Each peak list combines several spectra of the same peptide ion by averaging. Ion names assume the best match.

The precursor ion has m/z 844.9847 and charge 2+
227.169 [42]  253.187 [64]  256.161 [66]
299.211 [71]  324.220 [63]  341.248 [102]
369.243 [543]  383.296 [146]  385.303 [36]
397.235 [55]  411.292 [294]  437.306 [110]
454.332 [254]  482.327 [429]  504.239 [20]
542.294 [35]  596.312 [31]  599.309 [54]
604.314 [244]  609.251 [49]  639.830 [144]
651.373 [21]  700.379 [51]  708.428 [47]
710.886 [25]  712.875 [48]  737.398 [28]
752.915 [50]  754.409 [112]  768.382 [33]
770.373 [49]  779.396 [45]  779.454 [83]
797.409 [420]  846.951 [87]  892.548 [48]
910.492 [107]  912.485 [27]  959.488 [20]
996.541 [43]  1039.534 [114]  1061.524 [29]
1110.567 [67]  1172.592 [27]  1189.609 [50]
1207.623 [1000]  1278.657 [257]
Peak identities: 227.169: internal LL; 369.243: internal ALLA; 383.296: a4+; 411.292: b4+; 454.332: a5+; 482.327: b5+; 504.239: internal PTGTF; 542.294: y4+; 599.309: y5+; 604.314: y11++; 639.830: y12++; 752.915: y14++; 779.396: y7-H2O+; 779.454: b8+; 797.409: y7+; 910.492: y8+; 1039.534: y9+; 1110.567: y10+; 1189.609: y11-H2O+; 1207.623: y11+; 1278.657: y12+
Call: LALLAPAELPTGTFFK
Conf.: near certain
Modifications: none | Formula: C82H129N17O21 | Calculated monoisotopic mass: 1687.9549 Da

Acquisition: The sample is from Zea mays. These are CID spectra.